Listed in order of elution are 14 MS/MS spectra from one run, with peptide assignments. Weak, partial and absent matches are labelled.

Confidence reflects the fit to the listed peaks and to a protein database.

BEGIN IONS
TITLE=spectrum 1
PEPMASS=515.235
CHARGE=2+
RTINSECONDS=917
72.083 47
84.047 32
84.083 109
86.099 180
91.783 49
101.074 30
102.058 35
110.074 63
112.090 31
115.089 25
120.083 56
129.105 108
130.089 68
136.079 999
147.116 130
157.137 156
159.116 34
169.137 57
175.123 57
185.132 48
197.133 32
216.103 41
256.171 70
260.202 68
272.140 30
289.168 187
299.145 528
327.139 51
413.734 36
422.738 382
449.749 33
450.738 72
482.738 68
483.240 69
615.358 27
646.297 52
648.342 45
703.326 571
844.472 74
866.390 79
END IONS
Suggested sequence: no reliable match

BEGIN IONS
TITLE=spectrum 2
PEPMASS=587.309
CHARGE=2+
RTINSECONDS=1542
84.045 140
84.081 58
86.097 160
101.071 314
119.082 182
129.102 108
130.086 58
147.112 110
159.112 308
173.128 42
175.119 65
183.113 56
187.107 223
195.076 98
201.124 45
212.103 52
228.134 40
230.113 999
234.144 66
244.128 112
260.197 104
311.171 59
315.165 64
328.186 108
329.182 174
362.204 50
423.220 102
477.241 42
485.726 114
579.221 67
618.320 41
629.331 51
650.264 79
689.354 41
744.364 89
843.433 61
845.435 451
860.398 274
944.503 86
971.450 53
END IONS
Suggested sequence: TQVPASVESQK [medium]
Assigned peaks: 84.045 (immonium E-H2O), 84.081 (immonium K-NH3), 101.071 (immonium Q), 129.102 (y1-H2O), 130.086 (y1-NH3), 147.112 (y1), 159.112 (int. SV-CO), 187.107 (int. SV), 212.103 (b2-H2O), 228.134 (int. QV), 230.113 (b2), 311.171 (b3-H2O), 329.182 (b3), 362.204 (y3), 423.220 (y8++), 845.435 (y8), 944.503 (y9)

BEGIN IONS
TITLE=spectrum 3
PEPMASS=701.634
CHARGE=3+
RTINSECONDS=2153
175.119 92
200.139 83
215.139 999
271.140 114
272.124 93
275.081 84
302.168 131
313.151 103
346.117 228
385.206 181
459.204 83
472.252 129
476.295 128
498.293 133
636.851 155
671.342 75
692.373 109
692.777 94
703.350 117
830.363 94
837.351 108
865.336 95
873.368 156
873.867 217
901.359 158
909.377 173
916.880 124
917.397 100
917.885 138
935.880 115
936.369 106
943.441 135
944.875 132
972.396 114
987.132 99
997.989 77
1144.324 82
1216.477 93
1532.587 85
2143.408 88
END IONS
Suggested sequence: AAQSPQQHSSGDPTEEESPV and a sodium ion in place of a proton (+21.982 Da), position not fixed by the fragments [low]
Assigned peaks: 215.139 (y2), 271.140 (b3), 302.168 (y3), 313.151 (int. QSP), 873.368 (y16++), 873.867 (y16++ M+1), 901.359 (b17++), 916.880 (y17++), 935.880 (b18-H2O++), 936.369 (b18-NH3++), 944.875 (b18++), 972.396 (y18-NH3++), 1216.477 (b12)

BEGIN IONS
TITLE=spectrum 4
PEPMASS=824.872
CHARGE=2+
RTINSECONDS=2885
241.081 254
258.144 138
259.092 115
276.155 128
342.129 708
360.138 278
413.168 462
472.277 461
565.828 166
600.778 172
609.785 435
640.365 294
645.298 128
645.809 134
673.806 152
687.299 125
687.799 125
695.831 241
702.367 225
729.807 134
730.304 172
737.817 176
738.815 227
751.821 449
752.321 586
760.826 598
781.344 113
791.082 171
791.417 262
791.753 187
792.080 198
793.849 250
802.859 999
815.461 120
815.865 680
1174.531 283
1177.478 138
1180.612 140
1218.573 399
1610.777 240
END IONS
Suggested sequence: S(ph)ETAPAETAAPAPVEK [very low]; or SET(ph)APAETAAPAPVEK [very low]
Assigned peaks (best match): 258.144 (y2-H2O), 276.155 (y2), 472.277 (y4), 640.365 (y6), 815.865 (p-H2O++), 1177.478 (b12), 1180.612 (y12)

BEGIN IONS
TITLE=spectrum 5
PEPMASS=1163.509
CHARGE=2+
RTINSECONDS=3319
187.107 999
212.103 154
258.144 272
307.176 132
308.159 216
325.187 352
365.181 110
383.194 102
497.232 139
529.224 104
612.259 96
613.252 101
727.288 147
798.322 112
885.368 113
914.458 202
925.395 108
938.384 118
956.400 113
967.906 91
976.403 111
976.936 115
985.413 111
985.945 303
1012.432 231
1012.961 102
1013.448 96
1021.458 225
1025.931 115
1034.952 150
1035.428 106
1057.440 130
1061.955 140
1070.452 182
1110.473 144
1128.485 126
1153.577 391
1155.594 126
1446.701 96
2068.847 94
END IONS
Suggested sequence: NPLGDDDASATASKTETS(ph)QVAPA [very low]; or NPLGDDDASATAS(ph)KTETSQVAPA [very low]; or NPLGDDDASATASKTET(ph)SQVAPA [very low]; or NPLGDDDASATASKT(ph)ETSQVAPA [very low]
Assigned peaks (best match): 187.107 (y2), 212.103 (b2), 258.144 (y3), 307.176 (b3-H2O), 308.159 (b3-NH3), 325.187 (b3), 365.181 (b4-NH3), 383.194 (int. PLGD), 497.232 (b5), 612.259 (b6), 727.288 (b7), 798.322 (b8), 885.368 (b9), 938.384 (b10-H2O), 956.400 (b10), 976.403 (b19-H2O++), 985.413 (b19++), 985.945 (b20-H3PO4++), 1021.458 (b21-H3PO4++), 1025.931 (b20-H2O++), 1034.952 (b20++), 1057.440 (b11), 1061.955 (b21-NH3++), 1070.452 (b21++), 1110.473 (b12-H2O), 1128.485 (b12), 2068.847 (b20)

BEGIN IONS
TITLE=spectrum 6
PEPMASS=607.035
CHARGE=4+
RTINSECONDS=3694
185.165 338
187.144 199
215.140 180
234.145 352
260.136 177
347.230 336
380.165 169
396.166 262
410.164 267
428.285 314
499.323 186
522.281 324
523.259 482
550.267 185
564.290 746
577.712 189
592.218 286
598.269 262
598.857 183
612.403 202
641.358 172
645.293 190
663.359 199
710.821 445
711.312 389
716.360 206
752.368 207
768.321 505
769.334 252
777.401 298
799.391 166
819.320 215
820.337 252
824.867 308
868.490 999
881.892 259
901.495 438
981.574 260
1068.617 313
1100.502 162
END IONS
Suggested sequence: LAHGGQVNLDMEDHRDEDFVK [fairly high]
Assigned peaks: 523.259 (y8++), 564.290 (b6), 645.293 (y10++), 663.359 (b7), 710.821 (y11++), 768.321 (y12++), 777.401 (b8), 824.867 (y13++), 881.892 (y14++)

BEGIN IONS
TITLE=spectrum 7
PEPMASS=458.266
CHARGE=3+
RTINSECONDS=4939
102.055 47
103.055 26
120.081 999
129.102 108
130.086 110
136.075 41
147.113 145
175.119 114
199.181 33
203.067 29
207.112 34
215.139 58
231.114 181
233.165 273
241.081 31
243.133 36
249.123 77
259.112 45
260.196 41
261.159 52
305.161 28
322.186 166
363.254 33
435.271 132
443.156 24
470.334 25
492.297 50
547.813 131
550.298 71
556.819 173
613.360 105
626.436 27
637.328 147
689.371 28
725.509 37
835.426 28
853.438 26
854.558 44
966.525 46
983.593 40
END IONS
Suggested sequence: FLEEEVRPLLK [high]
Assigned peaks: 102.055 (immonium E), 120.081 (immonium F), 129.102 (y1-H2O), 130.086 (y1-NH3), 147.113 (y1), 215.139 (int. LE-CO), 233.165 (a2), 243.133 (int. LE), 260.196 (y2), 261.159 (b2), 363.254 (y6++), 470.334 (y4), 492.297 (y8++), 547.813 (y9-H2O++), 556.819 (y9++), 613.360 (y10++), 626.436 (y5), 725.509 (y6), 983.593 (y8)

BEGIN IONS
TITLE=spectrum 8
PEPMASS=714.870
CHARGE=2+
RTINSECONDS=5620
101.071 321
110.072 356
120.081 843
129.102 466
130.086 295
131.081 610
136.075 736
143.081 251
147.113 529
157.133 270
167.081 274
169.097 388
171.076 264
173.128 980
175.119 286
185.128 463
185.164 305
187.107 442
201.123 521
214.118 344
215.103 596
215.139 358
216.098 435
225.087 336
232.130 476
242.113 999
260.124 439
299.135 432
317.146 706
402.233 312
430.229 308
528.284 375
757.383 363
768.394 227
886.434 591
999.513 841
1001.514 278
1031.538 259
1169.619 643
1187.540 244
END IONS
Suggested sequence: (cam)-TTGIIETQFSFK [medium]
Assigned peaks: 101.071 (immonium Q), 120.081 (immonium F), 129.102 (y1-H2O), 130.086 (y1-NH3), 131.081 (a1), 147.113 (y1), 232.130 (a2), 242.113 (b2-H2O), 260.124 (b2), 299.135 (b3-H2O), 317.146 (b3), 402.233 (a4), 430.229 (b4), 528.284 (y4), 757.383 (y6), 886.434 (y7), 999.513 (y8), 1169.619 (y10)

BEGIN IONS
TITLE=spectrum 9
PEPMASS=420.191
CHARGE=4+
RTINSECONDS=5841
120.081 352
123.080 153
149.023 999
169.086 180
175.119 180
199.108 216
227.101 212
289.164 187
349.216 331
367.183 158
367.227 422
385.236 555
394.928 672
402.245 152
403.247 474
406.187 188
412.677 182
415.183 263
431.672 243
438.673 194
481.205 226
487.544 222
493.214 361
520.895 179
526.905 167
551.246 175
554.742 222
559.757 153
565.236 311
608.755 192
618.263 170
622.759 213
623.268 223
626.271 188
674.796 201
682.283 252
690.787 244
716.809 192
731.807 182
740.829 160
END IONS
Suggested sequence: TPEELFHPLGADSQV with a calcium ion in place of two protons (+37.947 Da); the site is not settled [low]
Assigned peaks: 120.081 (immonium F), 199.108 (b2), 394.928 (y14++++), 481.205 (y9++), 554.742 (y10++), 716.809 (b13++), 731.807 (y13-NH3++)

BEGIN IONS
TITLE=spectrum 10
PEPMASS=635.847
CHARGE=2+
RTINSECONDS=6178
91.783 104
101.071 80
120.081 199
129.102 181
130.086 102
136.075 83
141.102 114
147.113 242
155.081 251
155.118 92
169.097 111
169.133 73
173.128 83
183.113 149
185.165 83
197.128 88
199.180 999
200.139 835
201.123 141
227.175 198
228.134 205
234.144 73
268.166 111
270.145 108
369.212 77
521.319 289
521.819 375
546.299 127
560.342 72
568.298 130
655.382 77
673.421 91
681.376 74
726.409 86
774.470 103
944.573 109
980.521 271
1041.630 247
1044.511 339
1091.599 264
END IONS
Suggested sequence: IIGGGM(ox)AFTFLK [medium]
Assigned peaks: 120.081 (immonium F), 129.102 (y1-H2O), 130.086 (y1-NH3), 147.113 (y1), 199.180 (a2), 227.175 (b2), 228.134 (int. IGG), 655.382 (y5), 726.409 (y6), 980.521 (y10-CH4SO), 1044.511 (y10)

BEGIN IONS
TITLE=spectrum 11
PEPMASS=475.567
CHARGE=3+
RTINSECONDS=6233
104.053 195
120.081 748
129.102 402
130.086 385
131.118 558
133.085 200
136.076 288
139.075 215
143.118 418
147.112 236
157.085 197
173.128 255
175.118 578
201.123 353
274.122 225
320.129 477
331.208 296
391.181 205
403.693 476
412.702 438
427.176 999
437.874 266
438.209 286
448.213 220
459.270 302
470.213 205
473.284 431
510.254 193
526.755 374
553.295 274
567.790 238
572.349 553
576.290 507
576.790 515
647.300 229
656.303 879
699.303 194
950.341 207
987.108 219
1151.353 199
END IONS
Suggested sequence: IC(cam)VLDVDLQGVR with a calcium ion in place of two protons (+37.947 Da) (unlocalised) [fairly high]
Assigned peaks: 175.118 (y1), 274.122 (b2), 331.208 (y3), 403.693 (y7-H2O++), 412.702 (y7++), 437.874 (y11+++), 438.209 (y11+++ M+1), 459.270 (y4), 470.213 (y8++), 526.755 (y9++), 572.349 (y5), 576.290 (y10++), 576.790 (y10++ M+1), 647.300 (y11-H2O++), 656.303 (y11++)

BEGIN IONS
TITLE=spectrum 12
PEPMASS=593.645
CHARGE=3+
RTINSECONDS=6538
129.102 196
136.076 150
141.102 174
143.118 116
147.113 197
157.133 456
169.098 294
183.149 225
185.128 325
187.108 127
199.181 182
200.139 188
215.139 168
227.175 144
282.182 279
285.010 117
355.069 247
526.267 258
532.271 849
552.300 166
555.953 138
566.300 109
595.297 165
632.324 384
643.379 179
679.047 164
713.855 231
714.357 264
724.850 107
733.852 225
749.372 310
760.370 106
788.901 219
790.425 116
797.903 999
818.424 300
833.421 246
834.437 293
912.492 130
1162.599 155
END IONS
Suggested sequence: not identified

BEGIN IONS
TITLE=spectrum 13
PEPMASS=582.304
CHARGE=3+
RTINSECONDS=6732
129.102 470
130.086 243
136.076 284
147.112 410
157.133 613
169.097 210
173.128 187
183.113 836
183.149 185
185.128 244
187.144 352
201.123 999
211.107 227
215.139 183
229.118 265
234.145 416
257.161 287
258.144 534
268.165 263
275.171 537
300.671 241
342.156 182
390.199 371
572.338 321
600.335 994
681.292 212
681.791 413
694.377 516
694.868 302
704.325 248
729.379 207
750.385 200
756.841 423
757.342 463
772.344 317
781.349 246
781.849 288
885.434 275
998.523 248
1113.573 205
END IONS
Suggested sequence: EVEPALELLEPIDQK, carrying a sodium ion in place of a proton (+21.982 Da) at an undetermined site [fairly high]
Assigned peaks: 129.102 (y1-H2O), 130.086 (y1-NH3), 147.112 (y1), 157.133 (int. AL-CO), 169.097 (int. PA), 185.128 (int. AL), 201.123 (a2), 211.107 (b2-H2O), 229.118 (b2), 257.161 (y2-H2O), 258.144 (y2-NH3), 275.171 (y2), 300.671 (y5++), 390.199 (y3), 600.335 (y5), 694.377 (y12++), 729.379 (y6), 750.385 (y13-NH3++), 772.344 (b7-H2O), 885.434 (b8-H2O), 998.523 (b9-H2O)

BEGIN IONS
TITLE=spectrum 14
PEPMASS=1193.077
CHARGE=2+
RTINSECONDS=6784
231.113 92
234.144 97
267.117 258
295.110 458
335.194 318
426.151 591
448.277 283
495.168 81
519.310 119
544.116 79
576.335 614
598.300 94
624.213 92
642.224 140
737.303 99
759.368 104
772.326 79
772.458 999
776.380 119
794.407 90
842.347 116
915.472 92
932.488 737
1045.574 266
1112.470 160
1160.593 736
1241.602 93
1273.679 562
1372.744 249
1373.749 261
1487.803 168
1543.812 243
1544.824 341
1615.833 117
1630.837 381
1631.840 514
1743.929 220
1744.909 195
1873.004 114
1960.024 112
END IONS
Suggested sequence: M(ox)FMSELSGNVIDIC(cam)PVGALTSK [high]
Assigned peaks: 231.113 (b2-CH4SO), 234.144 (y2), 267.117 (a2), 295.110 (b2), 335.194 (y3), 426.151 (b3), 448.277 (y4), 495.168 (b4-H2O), 519.310 (y5), 576.335 (y6), 624.213 (b5-H2O), 642.224 (b5), 737.303 (b6-H2O), 772.458 (y8), 842.347 (b7), 915.472 (y9-NH3), 932.488 (y9), 1045.574 (y10), 1112.470 (b10), 1160.593 (y11), 1273.679 (y12), 1372.744 (y13), 1373.749 (y13 M+1), 1543.812 (y15), 1544.824 (y15 M+1), 1630.837 (y16), 1631.840 (y16 M+1), 1743.929 (y17), 1873.004 (y18), 1960.024 (y19)

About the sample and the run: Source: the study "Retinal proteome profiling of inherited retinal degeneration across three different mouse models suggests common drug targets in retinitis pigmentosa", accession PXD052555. The sample is from Mus musculus. Conditions of this sample: material: retina; genotype: wild type; health: healthy; time: postnatal day 38; setting: dark rearing to postnatal day 28, then cyclic light rearing for 9 days; sex: female. The sample was digested using trypsin. Peptides were fragmented with HCD and the spectra were recorded on Q Exactive.